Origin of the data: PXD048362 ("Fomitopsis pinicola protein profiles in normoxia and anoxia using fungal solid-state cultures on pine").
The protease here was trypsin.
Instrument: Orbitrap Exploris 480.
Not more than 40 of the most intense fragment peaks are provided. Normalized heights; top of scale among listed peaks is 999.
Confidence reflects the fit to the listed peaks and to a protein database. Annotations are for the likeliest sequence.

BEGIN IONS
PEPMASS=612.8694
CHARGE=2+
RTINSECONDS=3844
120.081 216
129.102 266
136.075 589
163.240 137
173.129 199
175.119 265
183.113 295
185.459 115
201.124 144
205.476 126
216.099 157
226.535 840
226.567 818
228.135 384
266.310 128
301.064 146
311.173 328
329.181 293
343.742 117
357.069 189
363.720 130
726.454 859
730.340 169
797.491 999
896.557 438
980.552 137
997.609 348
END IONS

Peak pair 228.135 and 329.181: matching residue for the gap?
Difference 101.046, in line with threonine (T) (residue mass 101.048).

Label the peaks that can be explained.
internal TV-CO = 173.129 | y1+ = 175.119 | internal TV-H2O = 183.113 | internal TV = 201.124 | internal NT = 216.099 | b2+ = 228.135 | b3-H2O+ = 311.173 | b3+ = 329.181 | y6+ = 726.454 | y7+ = 797.491 | y8+ = 896.557 | y9+ = 997.609

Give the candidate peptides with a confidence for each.
LNTVAPLEVIR (0.99)